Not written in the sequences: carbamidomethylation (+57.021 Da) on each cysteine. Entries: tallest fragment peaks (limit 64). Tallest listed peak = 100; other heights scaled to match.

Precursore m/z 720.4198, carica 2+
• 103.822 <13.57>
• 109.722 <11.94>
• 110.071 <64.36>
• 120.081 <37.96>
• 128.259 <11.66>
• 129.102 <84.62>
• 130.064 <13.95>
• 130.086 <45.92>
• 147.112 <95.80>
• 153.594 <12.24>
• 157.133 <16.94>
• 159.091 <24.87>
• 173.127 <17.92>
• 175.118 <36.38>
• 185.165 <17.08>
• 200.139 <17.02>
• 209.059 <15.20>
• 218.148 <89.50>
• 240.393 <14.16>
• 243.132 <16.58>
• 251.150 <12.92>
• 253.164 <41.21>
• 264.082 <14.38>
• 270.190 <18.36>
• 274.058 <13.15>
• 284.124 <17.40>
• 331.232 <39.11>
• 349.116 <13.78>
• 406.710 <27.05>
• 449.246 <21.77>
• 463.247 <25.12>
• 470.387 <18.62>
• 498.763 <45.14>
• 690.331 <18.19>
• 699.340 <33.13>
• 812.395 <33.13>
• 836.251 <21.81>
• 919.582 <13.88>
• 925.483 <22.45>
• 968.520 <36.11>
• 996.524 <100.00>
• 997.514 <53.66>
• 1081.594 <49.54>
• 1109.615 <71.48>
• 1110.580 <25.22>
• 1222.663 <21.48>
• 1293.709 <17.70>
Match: IRPGEAGMLAILAK (very high)
Elemental formula: C64H114N18O17S
Calculated monoisotopic mass: 1438.8330 Da
Precursor mass error: -5.5 ppm
Intensity explained: 53%
Bonds covered: 7 of 13
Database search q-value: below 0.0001
Protein: Molybdopterin molybdenumtransferase (moeA, A0A0K2GGH8)
Species: Nitrospira moscoviensis
Assignments: 129.102: y1-H2O, 130.086: y1-NH3, 147.112: y1, 200.139: y2-H2O, 218.148: y2, 253.164: b2-NH3, 270.190: b2, 284.124: internal PGE, 331.232: y3, 406.710: b8^2, 463.247: b9^2, 498.763: b10^2, 812.395: b8, 925.483: b9, 996.524: b10, 1109.615: b11, 1293.709: b13

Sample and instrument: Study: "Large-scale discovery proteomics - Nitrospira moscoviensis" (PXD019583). The sample originates from Nitrospira moscoviensis. Experimental condition: run type: fraction series; strain: M-1; genome: NZ_CP011801.1; material: cells; medium: NOB mineral salts medium with nitrite; setting: membrane bioreactor, steady state; extract: soluble protein fraction, high pH reversed-phase fractionated; fraction: high pH fraction 8. Proteolysis was carried out with trypsin. Which instrument? Q Exactive.